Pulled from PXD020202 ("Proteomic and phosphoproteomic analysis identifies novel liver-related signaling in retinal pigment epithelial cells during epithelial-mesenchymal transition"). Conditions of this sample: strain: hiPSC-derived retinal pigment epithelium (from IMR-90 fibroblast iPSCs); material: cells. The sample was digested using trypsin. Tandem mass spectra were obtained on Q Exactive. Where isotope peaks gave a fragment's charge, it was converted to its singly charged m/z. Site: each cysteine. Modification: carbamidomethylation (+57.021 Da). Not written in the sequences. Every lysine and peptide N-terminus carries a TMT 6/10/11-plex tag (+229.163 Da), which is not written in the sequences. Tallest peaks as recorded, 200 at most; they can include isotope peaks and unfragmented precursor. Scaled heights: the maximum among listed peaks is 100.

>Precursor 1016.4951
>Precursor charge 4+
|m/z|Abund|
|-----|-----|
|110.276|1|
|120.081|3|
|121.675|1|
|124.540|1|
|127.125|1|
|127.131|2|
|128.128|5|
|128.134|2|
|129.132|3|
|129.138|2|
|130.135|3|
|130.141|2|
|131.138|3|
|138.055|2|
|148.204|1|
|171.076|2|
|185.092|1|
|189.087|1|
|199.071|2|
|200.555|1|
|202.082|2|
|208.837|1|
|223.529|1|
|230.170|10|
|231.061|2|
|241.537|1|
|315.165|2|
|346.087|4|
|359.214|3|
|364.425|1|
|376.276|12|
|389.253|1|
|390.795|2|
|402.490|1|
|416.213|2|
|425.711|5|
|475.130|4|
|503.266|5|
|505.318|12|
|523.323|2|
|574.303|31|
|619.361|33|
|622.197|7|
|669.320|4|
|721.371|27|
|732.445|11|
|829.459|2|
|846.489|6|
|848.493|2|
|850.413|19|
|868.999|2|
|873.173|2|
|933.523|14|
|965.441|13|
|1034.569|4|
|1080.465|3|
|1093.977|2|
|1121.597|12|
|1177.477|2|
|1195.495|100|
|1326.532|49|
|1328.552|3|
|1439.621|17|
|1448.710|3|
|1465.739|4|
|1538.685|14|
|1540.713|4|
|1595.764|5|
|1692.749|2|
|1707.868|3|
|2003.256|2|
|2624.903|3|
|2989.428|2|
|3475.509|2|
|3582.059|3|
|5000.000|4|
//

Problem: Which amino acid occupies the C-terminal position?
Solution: Lysine, K.

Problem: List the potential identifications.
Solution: EGSAFEDDDMLVSTTTSNLLLESEQSTSNLNEK
Confidence: confident, 99%

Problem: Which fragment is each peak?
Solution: imm(F) 120.081 | reporter ion 127.125 | reporter ion 127.131 | reporter ion 128.128 | reporter ion 128.134 | reporter ion 129.132 | reporter ion 129.138 | reporter ion 130.135 | reporter ion 130.141 | reporter ion 131.138 | internal-ST-H2O 171.076 | internal-ST 189.087 | internal-SN 202.082 | whole tag 230.170 | internal-DD 231.061 | internal-SNL 315.165 | internal-DDD 346.087 | b1+ 359.214 | y1+ 376.276 | internal-TSNL 416.213 | internal-EDDD 475.130 | b3+ 503.266 | y2+ 505.318 | b4+ 574.303 | y3+ 619.361 | b5+ 721.371 | y4+ 732.445 | y5-NH3+ 829.459 | y5+ 846.489 | b6+ 850.413 | y6+ 933.523 | b7+ 965.441 | y7+ 1034.569 | b8+ 1080.465 | y8+ 1121.597 | b9-H2O+ 1177.477 | b9+ 1195.495 | b10+ 1326.532 | b11+ 1439.621 | y11-NH3+ 1448.710 | y11+ 1465.739 | b12+ 1538.685 | y13+ 1707.868

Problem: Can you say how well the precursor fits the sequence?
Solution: With a calculated m/z of 1016.4952, the error comes to -0.1 ppm.

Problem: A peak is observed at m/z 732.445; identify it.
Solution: The annotation at m/z 732.445 is y4+, which stands for the last 4 residues (LNEK), charge 1+.

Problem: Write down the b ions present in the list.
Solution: b1, b3, b4, b5, b6, b7, b8, b9, b10, b11 and b12.